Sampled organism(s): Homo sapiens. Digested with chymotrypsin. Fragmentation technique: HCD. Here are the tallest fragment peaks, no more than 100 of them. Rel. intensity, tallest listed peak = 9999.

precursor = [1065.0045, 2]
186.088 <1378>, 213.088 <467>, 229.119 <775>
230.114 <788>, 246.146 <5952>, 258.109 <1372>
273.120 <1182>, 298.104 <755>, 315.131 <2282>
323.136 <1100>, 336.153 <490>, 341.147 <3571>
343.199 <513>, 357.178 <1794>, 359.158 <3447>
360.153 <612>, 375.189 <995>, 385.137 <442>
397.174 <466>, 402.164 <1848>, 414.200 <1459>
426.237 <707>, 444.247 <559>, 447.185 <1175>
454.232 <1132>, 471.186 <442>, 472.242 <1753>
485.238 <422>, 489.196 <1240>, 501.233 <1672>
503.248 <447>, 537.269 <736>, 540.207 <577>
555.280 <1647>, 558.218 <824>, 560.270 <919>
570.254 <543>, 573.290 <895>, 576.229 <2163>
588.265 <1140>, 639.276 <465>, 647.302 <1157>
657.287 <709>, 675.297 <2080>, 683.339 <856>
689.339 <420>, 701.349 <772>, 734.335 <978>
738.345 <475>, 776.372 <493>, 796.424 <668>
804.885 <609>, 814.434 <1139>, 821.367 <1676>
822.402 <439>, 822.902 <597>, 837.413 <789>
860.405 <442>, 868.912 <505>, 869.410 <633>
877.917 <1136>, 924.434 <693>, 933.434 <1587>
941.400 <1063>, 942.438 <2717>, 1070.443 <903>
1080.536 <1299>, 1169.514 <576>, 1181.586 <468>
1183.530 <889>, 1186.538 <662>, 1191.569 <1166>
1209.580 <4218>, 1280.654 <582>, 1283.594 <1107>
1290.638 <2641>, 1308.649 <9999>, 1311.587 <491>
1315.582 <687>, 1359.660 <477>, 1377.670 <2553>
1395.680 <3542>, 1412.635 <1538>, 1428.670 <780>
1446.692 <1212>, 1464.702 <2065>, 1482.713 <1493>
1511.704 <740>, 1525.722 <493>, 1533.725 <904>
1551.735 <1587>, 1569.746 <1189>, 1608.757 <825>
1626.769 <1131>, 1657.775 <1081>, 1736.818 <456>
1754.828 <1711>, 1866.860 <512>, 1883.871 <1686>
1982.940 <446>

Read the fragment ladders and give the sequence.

The neutral mass of the precursor (m/z 1065.0045, 2+) is 2127.994 Da.

y series, read from the C-terminus, beginning at water plus a proton (19.018):
y2 246.146: +227.128 = a gap consistent with A + R, or L/I + N, or Q + V
y3 375.189: +129.043 = E
y4 503.248: +128.059 = Q
y5 560.270: +57.022 = G
y6 647.302: +87.032 = S
y7 734.335: +87.033 = S
y8 821.367: +87.032 = S
y 1186.538: +365.171 = residues left unassigned
y 1315.582: +129.044 = E
y 1428.670: +113.088 = L/I
y 1657.775: +229.105 = a gap consistent with Q + T
From the last y ion to the whole peptide (MH+): 471.23 = residues left unassigned

Here is the b series, read from the N-terminus and starting from a proton (1.007):
b 359.158: +358.151 = residues left unassigned
b 472.242: +113.084 = L/I
b 573.290: +101.048 = T
b 701.349: +128.059 = Q
b 814.434: +113.085 = L/I
b 1080.536: +266.102 = a gap consistent with E + H
b 1209.580: +129.044 = E
b 1308.649: +99.069 = V
b 1395.680: +87.031 = S
b 1482.713: +87.033 = S
b 1569.746: +87.033 = S
b 1626.769: +57.023 = G
b 1754.828: +128.059 = Q
b 1883.871: +129.043 = E
b 1982.940: +99.069 = V
Difference between MH+ less water and the last b ion: 128.05 = Q

Given the precursor mass, the b ion at 1080.536 and the y ion at 1186.538 break bonds that are 137.07 apart: H

What the steps support is (358.151 Da)LTQLEHEVSSSGQEVQ; they leave the rest open. Each L may be isoleucine.

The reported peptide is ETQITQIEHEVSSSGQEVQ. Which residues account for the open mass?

ETQ weighs 358.149, for the gap of 358.151.
Calculated mass 2127.992 Da; observed 2127.994 Da.

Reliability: confident
Peak labels:
- 1308.65: b11
- 246.15: y2
- 1209.58: b10
- 341.15: b3-H2O
- 1395.68: b12
- 359.16: b3
- 942.44: b17²⁺
- 1290.64: b11-H2O
- 1377.67: b12-H2O
- 315.13: GQE internal
- 1464.70: b13-H2O
- 402.16: SGQE internal
- 357.18: y3-H2O
- 472.24: b4
- 1754.83: b16
- 1883.87: b17
- 821.37: y8
- 555.28: b5-H2O
- 933.43: b17-H2O²⁺
- 1551.74: b14-H2O
- 1482.71: b13
- 414.20: GQEV internal
- 186.09: GQ internal
- 258.11: QE internal
- 1080.54: b9
- 1569.75: b14
- 273.12: SGQ internal
- 1191.57: b10-H2O
- 647.30: y6
- 814.43: b7
- 877.92: b16²⁺
- 454.23: b4-H2O
- 1626.77: b15
- 1657.78: y15
- 375.19: y3
- 734.34: y7
- 560.27: y5
- 573.29: b5
- 683.34: b6-H2O
- 1608.76: b15-H2O
- 230.11: TQ internal
- 1428.67: y13
- 229.12: y2-NH3
- 701.35: b6
- 1315.58: y12
- 796.42: b7-H2O
- 1186.54: y11
- 869.41: b16-NH3²⁺
- 360.15: SSGQ internal
- 804.89: b15-H2O²⁺
- 1280.65: a11
- 1169.51: y11-NH3
- 444.25: a4
- 343.20: TQI internal
- 868.91: b16-H2O²⁺
- 776.37: b14-H2O²⁺
- 1181.59: a10
- 213.09: b2-H2O
- 1736.82: b16-H2O
- 503.25: y4
- 1982.94: b18
- 485.24: y4-H2O
- 689.34: b12-H2O²⁺